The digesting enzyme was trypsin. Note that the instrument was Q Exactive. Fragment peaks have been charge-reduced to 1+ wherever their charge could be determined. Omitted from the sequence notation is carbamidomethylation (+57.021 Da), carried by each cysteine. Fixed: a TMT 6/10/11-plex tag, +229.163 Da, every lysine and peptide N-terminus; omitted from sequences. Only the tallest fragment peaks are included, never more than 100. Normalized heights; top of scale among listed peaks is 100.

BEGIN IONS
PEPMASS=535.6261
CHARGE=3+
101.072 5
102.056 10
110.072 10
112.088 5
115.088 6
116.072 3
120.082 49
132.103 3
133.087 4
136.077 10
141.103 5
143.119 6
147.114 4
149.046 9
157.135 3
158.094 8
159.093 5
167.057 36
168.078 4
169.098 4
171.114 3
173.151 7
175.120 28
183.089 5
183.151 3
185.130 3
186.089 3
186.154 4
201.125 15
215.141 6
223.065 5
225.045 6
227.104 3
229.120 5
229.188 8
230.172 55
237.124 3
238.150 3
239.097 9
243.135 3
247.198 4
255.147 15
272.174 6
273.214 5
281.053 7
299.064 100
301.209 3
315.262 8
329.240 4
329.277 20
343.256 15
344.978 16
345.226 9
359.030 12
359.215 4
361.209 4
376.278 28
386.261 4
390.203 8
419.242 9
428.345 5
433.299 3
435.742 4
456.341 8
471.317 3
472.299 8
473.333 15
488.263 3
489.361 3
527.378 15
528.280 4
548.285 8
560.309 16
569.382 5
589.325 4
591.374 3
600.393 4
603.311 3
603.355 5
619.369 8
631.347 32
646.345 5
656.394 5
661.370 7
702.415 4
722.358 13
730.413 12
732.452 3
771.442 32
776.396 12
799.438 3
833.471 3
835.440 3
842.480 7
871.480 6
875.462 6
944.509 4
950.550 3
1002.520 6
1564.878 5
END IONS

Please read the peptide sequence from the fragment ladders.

Taking the precursor at m/z 535.6261 with its charge of 3+, we get a neutral mass of 1603.856 Da.

From a start of water plus a proton (19.018), the y ions read from the C-terminal end:
y1 175.120: +156.102 = R
y2 272.174: +97.054 = P
y3 419.242: +147.068 = F
y4 548.285: +129.043 = E
y5 661.370: +113.085 = L/I
y6 776.396: +115.026 = D
y7 875.462: +99.066 = V
End of the y ladder to MH+: 729.40 = a stretch of undetermined residues

The b series goes from the N-terminus, and its starting value is a proton (1.007):
b1 390.203: +389.196 = C(+57.02) with the terminal +229.16
b3 560.309: +170.106 = a gap consistent with A + V, or G + L/I
b4 631.347: +71.038 = A
b5 730.413: +99.066 = V
b7 944.509: +214.096 = a gap consistent with D + V

What the steps support is C[170.106]AVVDLEFPR; they leave the rest open. Any L could be I.

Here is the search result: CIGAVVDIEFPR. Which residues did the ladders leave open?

Gap 170.106 -> IG (170.106)
Its calculated mass is 1603.860 Da, and the precursor gives 1603.856.

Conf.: 99%
Labelled peaks: 175.120 y1; 272.174 y2; 419.242 y3; 548.285 y4; 661.370 y5; 776.396 y6; 875.462 y7; 390.203 b1; 560.309 b3; 631.347 b4; 730.413 b5; 944.509 b7; 158.094 y1-NH3; 255.147 y2-NH3; 603.355 a4; 102.056 imm. E; 112.088 imm. R-NH3; 120.082 imm. F; 230.172 intact tag